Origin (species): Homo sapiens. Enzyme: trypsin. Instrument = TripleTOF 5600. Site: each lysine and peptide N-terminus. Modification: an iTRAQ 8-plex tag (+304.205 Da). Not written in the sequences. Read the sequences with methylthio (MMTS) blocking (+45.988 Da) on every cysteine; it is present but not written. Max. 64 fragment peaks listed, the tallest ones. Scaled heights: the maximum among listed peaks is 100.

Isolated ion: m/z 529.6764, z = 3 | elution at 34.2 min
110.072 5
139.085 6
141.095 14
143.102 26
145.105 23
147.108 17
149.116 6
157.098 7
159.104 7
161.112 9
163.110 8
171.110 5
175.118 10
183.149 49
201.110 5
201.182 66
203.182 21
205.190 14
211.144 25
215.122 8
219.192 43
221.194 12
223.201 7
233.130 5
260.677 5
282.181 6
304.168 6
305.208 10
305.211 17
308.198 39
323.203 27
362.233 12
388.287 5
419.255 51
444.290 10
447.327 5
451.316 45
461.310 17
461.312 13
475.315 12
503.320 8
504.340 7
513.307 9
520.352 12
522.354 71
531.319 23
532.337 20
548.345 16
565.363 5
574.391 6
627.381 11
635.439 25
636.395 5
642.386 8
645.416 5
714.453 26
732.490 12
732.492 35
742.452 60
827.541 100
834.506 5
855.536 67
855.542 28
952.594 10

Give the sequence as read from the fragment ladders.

For precursor m/z 529.6764 and charge 3+: neutral mass 1586.007 Da.

y ions read from the C-terminal end; the starting point is water plus a proton (19.018):
y1 451.316: +432.298 = K(+304.21)
y2 522.354: +71.038 = A
y3 635.439: +113.085 = L/I
y4 732.492: +97.053 = P
From the last y ion up to MH+: 854.52 = residues left unassigned

b ladder, starting at 1.007 for a proton, read from the N-terminus:
b1 461.312: +460.305 = R with the terminal +304.21
b2 548.345: +87.033 = S
b4 742.452: +194.107 = a mass that would fit P + P
b5 855.536: +113.084 = L/I
b6 952.594: +97.058 = P
How far from the last b ion to MH+ minus water? 616.41 = residues left unassigned

Putting the steps together: RS<194.107>LPLAK. This is not a full sequence. I and L are not distinguished.

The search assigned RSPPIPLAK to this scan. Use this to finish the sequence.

194.107 Da is PP, whose residues add up to 194.106.
Total: 1586.013 Da calculated, 1586.007 Da from the precursor.

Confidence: firm, 99%
Fragment matches: 282.181 is internal PLA | 305.211 is tag ion | 308.198 is internal PPI | 323.203 is b3++ | 451.316 is y1 | 461.312 is b1 | 522.354 is y2 | 531.319 is b2-NH3 | 548.345 is b2 | 627.381 is b3-H2O | 635.439 is y3 | 714.453 is a4 | 732.492 is y4 | 742.452 is b4 | 827.541 is a5 | 855.536 is b5 | 952.594 is b6